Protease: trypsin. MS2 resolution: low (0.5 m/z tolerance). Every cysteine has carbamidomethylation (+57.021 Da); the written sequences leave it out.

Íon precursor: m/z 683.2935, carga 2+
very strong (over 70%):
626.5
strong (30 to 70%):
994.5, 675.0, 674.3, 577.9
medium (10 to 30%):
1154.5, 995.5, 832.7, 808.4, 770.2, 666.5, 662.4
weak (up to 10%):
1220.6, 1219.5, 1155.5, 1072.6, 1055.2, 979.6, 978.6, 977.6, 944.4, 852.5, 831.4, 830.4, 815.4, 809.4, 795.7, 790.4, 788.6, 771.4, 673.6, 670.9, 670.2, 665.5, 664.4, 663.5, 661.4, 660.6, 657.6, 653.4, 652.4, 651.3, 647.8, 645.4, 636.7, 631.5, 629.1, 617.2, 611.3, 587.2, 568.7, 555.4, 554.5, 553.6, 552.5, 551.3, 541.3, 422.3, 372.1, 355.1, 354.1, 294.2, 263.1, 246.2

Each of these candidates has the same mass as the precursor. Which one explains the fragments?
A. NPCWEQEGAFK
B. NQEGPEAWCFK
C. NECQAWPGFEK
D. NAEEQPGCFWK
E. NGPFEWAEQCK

A fits best.

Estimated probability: 0.99
Fragment ions:
ion	m/z
y2 +FK	294.2
y4 +GA	422.3
y5 +E	551.3
y7 +EQ	808.4
y8 +W	994.5
y9 +C	1154.5
y9++	577.9
y10++ +P	626.5
b3 +NPC	372.1
b6 +WEQ	815.4
b7 +E	944.4
b9 +GA	1072.6
b10 +F	1219.5
y6-H2O	661.4
y6-NH3	662.4
y7-H2O	790.4
y9-H2O++	568.7
b3-H2O	354.1
b3-NH3	355.1
b4-NH3	541.3
b5-NH3	670.2
parent-H2O++	674.3
y6-NH3 iso1	663.5
y7 iso1	809.4
y8 iso1	995.5
y9 iso1	1155.5